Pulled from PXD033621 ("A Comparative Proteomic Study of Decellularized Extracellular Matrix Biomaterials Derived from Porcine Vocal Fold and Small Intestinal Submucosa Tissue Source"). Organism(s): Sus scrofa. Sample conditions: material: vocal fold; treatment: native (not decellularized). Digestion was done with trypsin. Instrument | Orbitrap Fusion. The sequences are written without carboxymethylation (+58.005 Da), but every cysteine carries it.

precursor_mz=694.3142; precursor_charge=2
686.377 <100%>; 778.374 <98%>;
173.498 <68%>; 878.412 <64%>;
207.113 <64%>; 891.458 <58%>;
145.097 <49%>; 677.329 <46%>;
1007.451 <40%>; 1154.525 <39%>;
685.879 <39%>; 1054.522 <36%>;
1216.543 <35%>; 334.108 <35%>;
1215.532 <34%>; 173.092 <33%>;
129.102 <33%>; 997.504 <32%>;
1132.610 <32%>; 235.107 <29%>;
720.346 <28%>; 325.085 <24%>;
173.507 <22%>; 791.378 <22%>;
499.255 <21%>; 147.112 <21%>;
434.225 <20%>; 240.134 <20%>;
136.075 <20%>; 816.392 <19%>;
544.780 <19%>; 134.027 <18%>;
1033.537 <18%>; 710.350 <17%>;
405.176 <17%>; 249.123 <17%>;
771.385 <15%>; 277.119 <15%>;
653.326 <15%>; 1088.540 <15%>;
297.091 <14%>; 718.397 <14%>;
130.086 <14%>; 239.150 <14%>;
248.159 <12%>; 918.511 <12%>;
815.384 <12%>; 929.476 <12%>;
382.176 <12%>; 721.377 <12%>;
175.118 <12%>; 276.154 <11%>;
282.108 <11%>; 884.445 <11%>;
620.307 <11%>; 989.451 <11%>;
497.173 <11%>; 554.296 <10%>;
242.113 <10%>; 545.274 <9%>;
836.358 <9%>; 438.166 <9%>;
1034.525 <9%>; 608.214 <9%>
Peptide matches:
1) TACYITGWGETK (prob. 99%)
Calculated mass: 1386.6126 Da
Precursor mass error: +0.9 ppm
Matched intensity: 35%
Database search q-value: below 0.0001
Observed mass: 1386.614 Da
Peak assignments: y7 778.374, y8 891.458, a2 145.097, y6 677.329, y9 1054.522, y10 iso1 1216.543, b3 334.108, y10 1215.532, b2 173.092, y1-H2O 129.102, y1 147.112, y4 434.225, immonium Y 136.075, y1-NH3 130.086, y2 248.159, y5 620.307, b4 497.173